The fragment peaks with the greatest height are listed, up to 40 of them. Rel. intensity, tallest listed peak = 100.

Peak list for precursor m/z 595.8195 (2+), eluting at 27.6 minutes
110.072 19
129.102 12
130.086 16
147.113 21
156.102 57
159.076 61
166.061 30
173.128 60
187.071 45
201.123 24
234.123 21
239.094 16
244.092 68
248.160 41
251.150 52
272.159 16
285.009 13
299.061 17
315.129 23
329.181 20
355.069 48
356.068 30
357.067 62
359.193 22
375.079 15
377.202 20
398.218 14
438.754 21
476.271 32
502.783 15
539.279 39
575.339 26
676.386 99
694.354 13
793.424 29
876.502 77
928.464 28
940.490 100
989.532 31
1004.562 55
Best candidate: DAGAK[Lactyl]TVVETK [90%]
Modifications: lactylation on K5
Chemical formula: C50H87N13O20
Calculated monoisotopic mass: 1189.6190 Da
Precursor mass error: +4.5 ppm
Explained intensity: 55%
Bonds covered: 9 of 10
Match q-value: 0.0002
Precursor neutral mass: 1189.624 Da
Assignments: y1-H2O 129.102 | y1-NH3 130.086 | y1 147.113 | a2 159.076 | internal TV-CO 173.128 | b2 187.071 | internal TV 201.123 | b3 244.092 | y2 248.160 | internal AK[Lactyl] 272.159 | b4 315.129 | internal GAK[Lactyl] 329.181 | y3-H2O 359.193 | y3 377.202 | y7^2 438.754 | y4 476.271 | y9^2 502.783 | y5 575.339 | y6 676.386 | y7 876.502 | y9 1004.562

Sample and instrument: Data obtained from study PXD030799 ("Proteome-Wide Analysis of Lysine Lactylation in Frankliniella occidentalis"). Origin (species): Frankliniella sp. BIOUG14947-G11. The sample: material: whole insect; extract: anti-lactyllysine immunoaffinity enrichment. The enzyme used for digestion was trypsin. MS2 spectra: HCD, acquired on Q Exactive HF.